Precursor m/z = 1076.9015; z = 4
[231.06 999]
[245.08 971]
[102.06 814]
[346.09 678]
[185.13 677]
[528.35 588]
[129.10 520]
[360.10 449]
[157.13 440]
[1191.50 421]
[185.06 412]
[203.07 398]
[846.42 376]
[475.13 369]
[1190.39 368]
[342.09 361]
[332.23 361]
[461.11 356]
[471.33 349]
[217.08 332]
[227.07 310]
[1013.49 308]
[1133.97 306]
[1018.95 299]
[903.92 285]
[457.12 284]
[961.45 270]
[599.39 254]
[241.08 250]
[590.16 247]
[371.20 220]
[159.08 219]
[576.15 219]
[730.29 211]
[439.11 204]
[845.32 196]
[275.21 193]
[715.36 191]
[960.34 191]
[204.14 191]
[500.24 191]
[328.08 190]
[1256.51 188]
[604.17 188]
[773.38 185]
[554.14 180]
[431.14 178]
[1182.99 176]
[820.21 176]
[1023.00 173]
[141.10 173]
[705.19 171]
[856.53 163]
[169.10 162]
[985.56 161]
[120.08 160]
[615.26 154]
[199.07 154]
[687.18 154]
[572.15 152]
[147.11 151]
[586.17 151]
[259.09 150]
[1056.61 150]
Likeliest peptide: LAADEDDDDDDEEDDDEDDDDDDFDDEEAEEK(cm)APVKK 30%
Precursor neutral mass: 4303.577 Da
Marked peaks:
* 102.06 = immonium E
* 346.09 = internal DDD
* 185.13 = b2
* 129.10 = y1-H2O
* 360.10 = internal DED
* 157.13 = a2
* 475.13 = internal DEDD
* 1190.39 = b11
* 342.09 = internal DED-H2O
* 461.11 = internal DDDD
* 471.33 = y4
* 371.20 = b4
* 730.29 = b7
* 845.32 = b8
* 275.21 = y2
* 960.34 = b9
* 500.24 = b5
* 1256.51 = y21^2
* 773.38 = y13^2
* 431.14 = internal ADED
* 1182.99 = y20-H2O^2
* 120.08 = immonium F
* 615.26 = b6
* 147.11 = y1

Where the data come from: Species in the dataset: Escherichia coli and Homo sapiens. Enzyme: trypsin. The fragments were produced by HCD.